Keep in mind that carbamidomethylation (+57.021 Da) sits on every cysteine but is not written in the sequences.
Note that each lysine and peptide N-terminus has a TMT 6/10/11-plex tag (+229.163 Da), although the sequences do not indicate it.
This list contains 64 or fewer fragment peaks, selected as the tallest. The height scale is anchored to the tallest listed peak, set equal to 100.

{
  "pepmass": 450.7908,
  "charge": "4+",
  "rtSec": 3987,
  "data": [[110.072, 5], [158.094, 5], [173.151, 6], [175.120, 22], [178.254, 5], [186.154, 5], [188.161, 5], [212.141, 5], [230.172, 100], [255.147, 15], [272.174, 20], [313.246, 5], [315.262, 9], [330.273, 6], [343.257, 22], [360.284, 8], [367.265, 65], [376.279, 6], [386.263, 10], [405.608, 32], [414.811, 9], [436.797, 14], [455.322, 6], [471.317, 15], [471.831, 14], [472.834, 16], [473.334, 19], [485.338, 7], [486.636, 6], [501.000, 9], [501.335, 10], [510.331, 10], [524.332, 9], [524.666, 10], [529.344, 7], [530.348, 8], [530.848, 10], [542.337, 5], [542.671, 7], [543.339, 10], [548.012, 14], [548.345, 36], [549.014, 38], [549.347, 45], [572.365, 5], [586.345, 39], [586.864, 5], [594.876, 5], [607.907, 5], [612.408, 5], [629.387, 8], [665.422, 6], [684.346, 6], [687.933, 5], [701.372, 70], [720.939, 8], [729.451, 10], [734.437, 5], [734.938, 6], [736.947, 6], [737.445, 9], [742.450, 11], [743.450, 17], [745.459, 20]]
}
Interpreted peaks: y1 175.120, y2 272.174, y5+++ 367.265, y6++ 607.907, y6+++ 405.608, y7++ 665.422, y8++ 729.451, y8+++ 486.636, b1 343.257, b2 471.317, b3 586.345, b4 701.372, b7+++ 510.331, y1-NH3 158.094, y2-NH3 255.147, y3-NH3 612.408, y4-NH3++ 485.338, y8-NH3++ 720.939, b4-NH3 684.346, a1 315.262, int(KP) 455.322, tag ion 230.172
Sequence: LQDDIKKPR 0.98
Theoretical neutral mass: 1799.1238 Da
Explained intensity: 52%
Source protein: Stage 0 sporulation protein A homolog (Dhaf_3481, B8FQ38)
Precursor neutral mass: 1799.134 Da

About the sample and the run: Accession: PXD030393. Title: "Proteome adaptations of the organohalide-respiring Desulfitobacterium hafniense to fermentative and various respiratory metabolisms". In terms of species, the sample is from Desulfitobacterium hafniense DCB-2. The sample: strain: DCB-2; material: cells; extract: OFF-Gel peptide fraction; fraction: 11. Cleavage enzyme: trypsin. Instrument: Orbitrap Fusion Lumos, HCD.